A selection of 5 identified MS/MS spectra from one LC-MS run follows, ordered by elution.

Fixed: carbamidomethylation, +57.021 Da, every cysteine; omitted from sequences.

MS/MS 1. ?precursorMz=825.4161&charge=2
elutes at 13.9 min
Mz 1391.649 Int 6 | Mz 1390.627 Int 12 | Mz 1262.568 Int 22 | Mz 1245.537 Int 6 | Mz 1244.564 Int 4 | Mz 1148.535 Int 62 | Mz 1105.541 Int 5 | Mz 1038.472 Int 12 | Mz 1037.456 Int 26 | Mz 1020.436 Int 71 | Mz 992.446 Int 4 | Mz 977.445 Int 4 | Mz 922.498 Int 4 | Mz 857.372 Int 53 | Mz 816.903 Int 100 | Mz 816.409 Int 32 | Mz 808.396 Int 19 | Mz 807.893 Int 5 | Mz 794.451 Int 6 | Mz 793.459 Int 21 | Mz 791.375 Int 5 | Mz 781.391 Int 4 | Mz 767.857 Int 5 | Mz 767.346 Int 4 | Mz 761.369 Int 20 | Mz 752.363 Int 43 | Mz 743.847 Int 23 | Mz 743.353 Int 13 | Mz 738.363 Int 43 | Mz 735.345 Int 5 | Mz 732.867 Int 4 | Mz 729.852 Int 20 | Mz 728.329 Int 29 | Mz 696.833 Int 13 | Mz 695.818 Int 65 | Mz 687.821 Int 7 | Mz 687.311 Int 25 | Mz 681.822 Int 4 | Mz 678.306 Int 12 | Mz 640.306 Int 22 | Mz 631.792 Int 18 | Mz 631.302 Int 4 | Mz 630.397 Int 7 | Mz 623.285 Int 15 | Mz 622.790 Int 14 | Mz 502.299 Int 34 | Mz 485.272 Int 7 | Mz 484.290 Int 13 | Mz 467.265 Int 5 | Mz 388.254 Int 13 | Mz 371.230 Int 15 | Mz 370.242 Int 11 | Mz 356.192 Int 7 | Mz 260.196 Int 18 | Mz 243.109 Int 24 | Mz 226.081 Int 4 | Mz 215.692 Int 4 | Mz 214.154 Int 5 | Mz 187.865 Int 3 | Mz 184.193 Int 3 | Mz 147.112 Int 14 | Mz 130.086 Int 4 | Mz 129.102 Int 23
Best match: ANQREEEYKNQIK (confidence 99%)
Bond coverage: 8 of 12 | Residues the ladder does not order: A1-N2, Q3-E6
Labelled peaks: 147.112 is y(1) | 260.196 is y(2) | 388.254 is y(3) | 502.299 is y(4) | 630.397 is y(5) | 793.459 is y(6) | 922.498 is y(7) | 732.867 is y(11)++ | 728.329 is b(6) | 857.372 is b(7) | 1020.436 is b(8) | 1148.535 is b(9) | 1262.568 is b(10) | 631.792 is b(10)++ | 1390.627 is b(11) | 695.818 is b(11)++ | 752.363 is b(12)++ | 129.102 is y(1)-H2O | 130.086 is y(1)-NH3 | 370.242 is y(3)-H2O | 371.230 is y(3)-NH3 | 484.290 is y(4)-H2O | 485.272 is y(4)-NH3 | 781.391 is y(12)-NH3++ | 1244.564 is b(10)-H2O | 1245.537 is b(10)-NH3 | 622.790 is b(10)-H2O++ | 623.285 is b(10)-NH3++ | 687.311 is b(11)-NH3++ | 743.353 is b(12)-H2O++ | 743.847 is b(12)-NH3++ | 992.446 is a(8) | 816.409 is p-H2O++ | 816.903 is p-NH3++ | 243.109 is int NQ | 356.192 is int NQI

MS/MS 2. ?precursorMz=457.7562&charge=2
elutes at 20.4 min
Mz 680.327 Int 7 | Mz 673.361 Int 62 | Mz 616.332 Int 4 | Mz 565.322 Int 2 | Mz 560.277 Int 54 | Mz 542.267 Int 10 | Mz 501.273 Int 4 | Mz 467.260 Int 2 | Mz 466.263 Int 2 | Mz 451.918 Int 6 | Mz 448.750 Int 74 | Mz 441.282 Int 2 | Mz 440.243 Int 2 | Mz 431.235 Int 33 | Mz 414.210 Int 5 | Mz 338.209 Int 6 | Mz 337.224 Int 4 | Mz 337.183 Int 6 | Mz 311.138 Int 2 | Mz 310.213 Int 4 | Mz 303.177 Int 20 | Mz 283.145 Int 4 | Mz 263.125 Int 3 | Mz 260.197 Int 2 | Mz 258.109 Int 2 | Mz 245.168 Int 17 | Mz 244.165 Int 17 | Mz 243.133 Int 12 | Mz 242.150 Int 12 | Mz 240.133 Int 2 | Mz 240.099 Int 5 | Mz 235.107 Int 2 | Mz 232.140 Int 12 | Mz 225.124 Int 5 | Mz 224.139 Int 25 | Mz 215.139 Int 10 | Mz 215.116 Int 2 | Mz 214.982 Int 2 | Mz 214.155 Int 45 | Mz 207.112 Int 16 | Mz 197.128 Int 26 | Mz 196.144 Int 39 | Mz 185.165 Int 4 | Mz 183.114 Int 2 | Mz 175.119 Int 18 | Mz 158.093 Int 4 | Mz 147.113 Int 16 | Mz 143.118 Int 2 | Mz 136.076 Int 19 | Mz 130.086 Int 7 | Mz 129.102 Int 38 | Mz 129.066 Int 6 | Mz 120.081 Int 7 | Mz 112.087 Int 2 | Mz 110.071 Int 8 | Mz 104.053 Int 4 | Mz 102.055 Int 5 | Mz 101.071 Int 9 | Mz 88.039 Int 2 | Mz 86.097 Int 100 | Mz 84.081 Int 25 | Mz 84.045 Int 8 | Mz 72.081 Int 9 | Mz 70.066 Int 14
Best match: QIIEQAGR (confidence 99%)
Bond coverage: 6 of 7 | Residues the ladder does not order: Q1-I2
Labelled peaks: 175.119 is y(1) | 232.140 is y(2) | 303.177 is y(3) | 431.235 is y(4) | 560.277 is y(5) | 673.361 is y(6) | 337.183 is y(6)++ | 242.150 is b(2) | 158.093 is y(1)-NH3 | 215.116 is y(2)-NH3 | 414.210 is y(4)-NH3 | 542.267 is y(5)-H2O | 224.139 is b(2)-H2O | 225.124 is b(2)-NH3 | 337.224 is b(3)-H2O | 338.209 is b(3)-NH3 | 466.263 is b(4)-H2O | 101.071 is a(1) | 214.155 is a(2) | 448.750 is p-H2O++ | 129.066 is int AG | 215.139 is int IE-CO | 240.099 is int EQ-H2O | 243.133 is int IE | 258.109 is int EQ | 84.045 is Imm-E-H2O | 86.097 is Imm-L/I | 102.055 is Imm-E | 112.087 is Imm-R-NH3

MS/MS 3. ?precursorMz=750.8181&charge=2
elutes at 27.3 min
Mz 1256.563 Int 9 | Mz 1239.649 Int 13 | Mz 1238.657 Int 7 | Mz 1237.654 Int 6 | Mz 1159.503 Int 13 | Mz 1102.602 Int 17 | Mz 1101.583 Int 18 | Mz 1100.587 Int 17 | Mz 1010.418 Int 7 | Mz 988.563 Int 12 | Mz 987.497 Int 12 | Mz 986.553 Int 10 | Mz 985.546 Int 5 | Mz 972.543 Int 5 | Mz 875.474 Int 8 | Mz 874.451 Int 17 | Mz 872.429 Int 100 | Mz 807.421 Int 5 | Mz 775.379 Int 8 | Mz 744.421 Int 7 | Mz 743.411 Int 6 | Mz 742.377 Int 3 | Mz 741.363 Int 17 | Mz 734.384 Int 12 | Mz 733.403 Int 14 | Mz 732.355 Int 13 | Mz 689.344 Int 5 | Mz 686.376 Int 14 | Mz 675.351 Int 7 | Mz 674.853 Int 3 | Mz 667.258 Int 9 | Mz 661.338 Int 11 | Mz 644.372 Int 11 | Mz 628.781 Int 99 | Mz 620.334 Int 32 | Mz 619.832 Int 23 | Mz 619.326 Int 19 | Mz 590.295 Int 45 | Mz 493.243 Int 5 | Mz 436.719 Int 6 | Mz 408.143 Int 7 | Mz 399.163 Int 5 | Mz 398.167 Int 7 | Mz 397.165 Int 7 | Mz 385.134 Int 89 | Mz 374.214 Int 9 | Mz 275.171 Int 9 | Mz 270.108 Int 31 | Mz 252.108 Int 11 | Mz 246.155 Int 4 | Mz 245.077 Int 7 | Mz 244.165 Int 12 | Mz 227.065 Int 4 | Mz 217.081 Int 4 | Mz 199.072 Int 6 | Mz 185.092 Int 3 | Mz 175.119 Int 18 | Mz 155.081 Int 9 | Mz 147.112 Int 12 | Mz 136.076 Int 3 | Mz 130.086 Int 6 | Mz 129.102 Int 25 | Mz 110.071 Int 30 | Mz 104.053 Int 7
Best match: EDPGDDPNAPSMGAK (confidence 99%)
Bond coverage: 9 of 14 | Residues the ladder does not order: E1-D2, G4-D6, S11-M12, G13-A14
Labelled peaks: 147.112 is y(1) | 275.171 is y(3) | 493.243 is y(5) | 590.295 is y(6) | 661.338 is y(7) | 775.379 is y(8) | 872.429 is y(9) | 436.719 is y(9)++ | 1159.503 is y(12) | 1256.563 is y(13) | 628.781 is y(13)++ | 245.077 is b(2) | 129.102 is y(1)-H2O | 130.086 is y(1)-NH3 | 227.065 is b(2)-H2O | 217.081 is a(2) | 270.108 is int DPG | 385.134 is int DPGD | 398.167 is int DPNA | 104.053 is Imm-M

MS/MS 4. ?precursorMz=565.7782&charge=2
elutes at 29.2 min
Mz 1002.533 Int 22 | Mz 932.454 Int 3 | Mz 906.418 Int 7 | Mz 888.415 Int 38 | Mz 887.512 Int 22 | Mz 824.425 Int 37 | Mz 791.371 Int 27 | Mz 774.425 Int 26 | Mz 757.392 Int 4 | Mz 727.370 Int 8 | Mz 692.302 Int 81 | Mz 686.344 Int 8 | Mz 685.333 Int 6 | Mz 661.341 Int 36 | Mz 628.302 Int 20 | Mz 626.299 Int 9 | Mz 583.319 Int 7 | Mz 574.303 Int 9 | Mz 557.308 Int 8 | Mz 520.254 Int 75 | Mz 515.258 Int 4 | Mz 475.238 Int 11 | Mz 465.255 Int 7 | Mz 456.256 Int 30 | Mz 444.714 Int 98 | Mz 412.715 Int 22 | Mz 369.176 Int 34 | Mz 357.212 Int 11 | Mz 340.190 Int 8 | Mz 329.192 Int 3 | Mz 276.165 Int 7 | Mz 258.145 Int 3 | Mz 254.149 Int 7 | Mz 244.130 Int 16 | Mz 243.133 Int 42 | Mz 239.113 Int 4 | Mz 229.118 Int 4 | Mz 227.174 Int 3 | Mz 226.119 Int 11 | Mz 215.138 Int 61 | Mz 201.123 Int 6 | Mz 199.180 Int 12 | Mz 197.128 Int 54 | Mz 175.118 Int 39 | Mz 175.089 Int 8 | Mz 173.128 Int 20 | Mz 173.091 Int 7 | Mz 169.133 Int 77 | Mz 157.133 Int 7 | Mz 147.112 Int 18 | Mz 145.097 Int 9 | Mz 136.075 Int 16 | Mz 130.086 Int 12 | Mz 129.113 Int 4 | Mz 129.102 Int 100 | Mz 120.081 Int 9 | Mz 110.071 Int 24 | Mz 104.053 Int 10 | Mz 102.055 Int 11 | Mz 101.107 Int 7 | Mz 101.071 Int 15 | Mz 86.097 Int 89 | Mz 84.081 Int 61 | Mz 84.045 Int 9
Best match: IEPVGDPTM[Oxidation]R (confidence 99%)
Bond coverage: 5 of 9 | Residues the ladder does not order: I1-E2, G5-D6, P7-M9
Labelled peaks: 175.118 is y(1) | 520.254 is y(4) | 692.302 is y(6) | 791.371 is y(7) | 888.415 is y(8) | 444.714 is y(8)++ | 243.133 is b(2) | 340.190 is b(3) | 456.256 is y(4)-CH4SO | 628.302 is y(6)-CH4SO | 727.370 is y(7)-CH4SO | 824.425 is y(8)-CH4SO | 412.715 is y(8)-CH4SO++ | 215.138 is a(2) | 254.149 is int PVG | 369.176 is int PVGD | 84.045 is Imm-E-H2O | 86.097 is Imm-L/I | 102.055 is Imm-E | 104.053 is Imm-M | 129.113 is Imm-R
Probable co-eluting peptide: KDILSVYHR/2 at m/z 565.82, with 244.130 is b(2) | 357.212 is b(3) | 475.238 is y(3) | 661.341 is y(5) | 774.425 is y(6) | 887.512 is y(7) | 1002.533 is y(8)

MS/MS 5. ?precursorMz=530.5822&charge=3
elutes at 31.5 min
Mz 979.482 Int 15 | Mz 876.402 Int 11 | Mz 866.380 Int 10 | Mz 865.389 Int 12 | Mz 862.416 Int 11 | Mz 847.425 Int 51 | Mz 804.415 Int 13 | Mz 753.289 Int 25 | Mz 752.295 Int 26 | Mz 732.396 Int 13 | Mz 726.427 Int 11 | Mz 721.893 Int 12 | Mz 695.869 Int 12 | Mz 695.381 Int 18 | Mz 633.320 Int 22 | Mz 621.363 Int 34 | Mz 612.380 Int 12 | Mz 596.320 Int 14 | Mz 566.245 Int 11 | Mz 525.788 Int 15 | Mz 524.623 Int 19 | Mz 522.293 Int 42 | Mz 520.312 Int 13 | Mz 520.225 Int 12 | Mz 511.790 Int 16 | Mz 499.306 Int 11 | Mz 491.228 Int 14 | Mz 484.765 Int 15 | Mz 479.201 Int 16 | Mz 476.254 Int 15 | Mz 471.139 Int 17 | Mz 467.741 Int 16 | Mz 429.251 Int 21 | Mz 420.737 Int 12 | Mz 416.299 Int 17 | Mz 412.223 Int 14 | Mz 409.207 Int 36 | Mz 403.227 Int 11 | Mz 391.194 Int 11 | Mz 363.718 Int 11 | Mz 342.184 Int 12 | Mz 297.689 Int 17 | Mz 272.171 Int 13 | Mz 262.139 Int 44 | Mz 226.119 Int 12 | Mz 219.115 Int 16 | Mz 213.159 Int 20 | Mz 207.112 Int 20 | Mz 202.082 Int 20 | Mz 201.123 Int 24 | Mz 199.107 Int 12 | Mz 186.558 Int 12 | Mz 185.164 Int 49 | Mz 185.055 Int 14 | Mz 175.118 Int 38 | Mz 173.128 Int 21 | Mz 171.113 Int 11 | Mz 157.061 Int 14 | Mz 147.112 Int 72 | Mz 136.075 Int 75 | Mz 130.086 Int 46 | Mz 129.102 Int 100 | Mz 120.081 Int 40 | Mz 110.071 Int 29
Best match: M[Oxidation]VLVHELGSEGCSR (confidence 90%)
Bond coverage: 6 of 13 | Residues the ladder does not order: M1-V4, G8-E10, G11-S13
Labelled peaks: 175.118 is y(1) | 479.201 is y(4) | 752.295 is y(7) | 865.389 is y(8) | 566.245 is y(10)++ | 596.320 is b(5) | 342.184 is b(3)-H2O | 219.115 is a(2) | 110.071 is Imm-H
Probable co-eluting peptide: VRDKLNNQVLFDK/3 at m/z 530.30, with 147.112 is y(1) | 262.139 is y(2) | 409.207 is y(3) | 522.293 is y(4) | 612.380 is b(5) | 621.363 is y(5) | 726.427 is b(6)

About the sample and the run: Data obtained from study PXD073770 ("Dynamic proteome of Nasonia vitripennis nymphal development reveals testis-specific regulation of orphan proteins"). Sample source (organism): Nasonia vitripennis. The protease here was trypsin. The spectra were recorded on Q Exactive HF.